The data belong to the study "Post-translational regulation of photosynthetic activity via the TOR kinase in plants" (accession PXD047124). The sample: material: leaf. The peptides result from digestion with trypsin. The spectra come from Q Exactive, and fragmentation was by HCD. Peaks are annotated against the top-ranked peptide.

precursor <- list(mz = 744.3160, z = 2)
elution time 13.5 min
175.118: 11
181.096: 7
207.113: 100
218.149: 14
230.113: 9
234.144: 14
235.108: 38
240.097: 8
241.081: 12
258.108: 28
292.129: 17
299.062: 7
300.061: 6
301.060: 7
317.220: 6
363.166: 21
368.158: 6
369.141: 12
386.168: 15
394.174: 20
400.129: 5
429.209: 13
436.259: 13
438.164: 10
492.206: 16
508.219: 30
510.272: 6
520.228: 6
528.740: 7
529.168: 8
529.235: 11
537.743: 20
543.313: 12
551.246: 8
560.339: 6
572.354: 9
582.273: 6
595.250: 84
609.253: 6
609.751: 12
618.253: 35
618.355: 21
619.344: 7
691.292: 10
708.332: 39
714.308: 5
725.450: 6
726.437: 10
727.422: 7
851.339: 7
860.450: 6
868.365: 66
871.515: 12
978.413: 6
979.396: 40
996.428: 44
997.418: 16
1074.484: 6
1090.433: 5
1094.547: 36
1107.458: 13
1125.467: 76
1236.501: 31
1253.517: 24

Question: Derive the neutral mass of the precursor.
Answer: In daltons, 1486.617, from (m/z − 1.00728) × 2.

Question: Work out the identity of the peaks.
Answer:
  207.113 a2
  230.113 QE-CO internal
  234.144 y2
  235.108 b2
  240.097 QE-H2O internal
  258.108 QE internal
  292.129 YQ internal
  363.166 b3
  368.158 QEQ-H2O internal
  386.168 QEQ internal
  394.174 y3
  492.206 b4
  508.219 y4
  595.250 y5
  708.332 y6
  851.339 y7-NH3
  868.365 y7
  978.413 y8-H2O
  979.396 y8-NH3
  996.428 y8
  1107.458 y9-H2O
  1125.467 y9
  1253.517 y10

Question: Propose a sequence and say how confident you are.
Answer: AYQEQC(+57.02)LSNC(+57.02)SK
Posterior probability: 99%

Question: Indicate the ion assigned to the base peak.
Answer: Assignment for m/z 207.113: a2, i.e. the first 2 residues (AY), charge 1+, minus CO.

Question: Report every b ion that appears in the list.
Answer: b2, b3 and b4.

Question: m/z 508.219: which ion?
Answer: That's y4 at m/z 508.219, in other words the last 4 residues (NCSK), charge 1+.

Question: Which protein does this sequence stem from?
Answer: Serine hydroxymethyltransferase (LOC104246713, A0A1U7YG19, Nicotiana sylvestris), residues 355 to 366 (shared; other genes: 1).